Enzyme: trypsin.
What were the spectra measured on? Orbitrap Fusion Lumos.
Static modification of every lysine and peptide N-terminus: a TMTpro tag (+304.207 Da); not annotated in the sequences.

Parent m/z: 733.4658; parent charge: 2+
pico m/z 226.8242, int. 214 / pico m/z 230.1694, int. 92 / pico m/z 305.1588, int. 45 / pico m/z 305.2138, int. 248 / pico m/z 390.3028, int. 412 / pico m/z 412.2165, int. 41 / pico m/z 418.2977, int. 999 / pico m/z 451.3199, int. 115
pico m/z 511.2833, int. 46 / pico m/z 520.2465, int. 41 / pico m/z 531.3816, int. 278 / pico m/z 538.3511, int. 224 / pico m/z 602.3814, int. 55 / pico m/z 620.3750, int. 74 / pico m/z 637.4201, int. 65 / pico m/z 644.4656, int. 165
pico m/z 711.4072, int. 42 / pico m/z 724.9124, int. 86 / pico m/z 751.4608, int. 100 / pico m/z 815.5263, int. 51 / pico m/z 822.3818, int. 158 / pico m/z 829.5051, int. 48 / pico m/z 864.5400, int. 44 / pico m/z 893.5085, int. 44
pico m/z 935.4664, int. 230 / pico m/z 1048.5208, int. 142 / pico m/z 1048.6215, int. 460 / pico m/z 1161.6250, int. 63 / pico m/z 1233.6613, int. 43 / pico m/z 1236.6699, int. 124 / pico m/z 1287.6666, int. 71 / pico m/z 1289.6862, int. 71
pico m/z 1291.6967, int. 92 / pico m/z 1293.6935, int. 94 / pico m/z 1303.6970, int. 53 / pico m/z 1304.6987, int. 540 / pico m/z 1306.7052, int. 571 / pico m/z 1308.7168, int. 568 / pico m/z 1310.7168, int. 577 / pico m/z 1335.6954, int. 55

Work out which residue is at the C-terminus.
K (lysine).

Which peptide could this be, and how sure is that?
IPSINVSK (firm)

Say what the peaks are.
- b1+, 418.2977
- y7+, 1048.6215
- a1+, 390.3028
- tag ion, 305.2138
- y2+, 538.3511
- y1+, 451.3199
- y4+, 751.4608
- y3+, 637.4201
- b3+, 602.3814
- b5+, 829.5051
- int(PSINV), 511.2833
- y5+, 864.5400
- int(PSIN), 412.2165
Likely also present: LIIGNNNTFR, charge 2, m/z 733.42; its peaks: b2+ 531.3816, b3+ 644.4656, b5+ 815.5263, y7+ 822.3818, y8+ 935.4664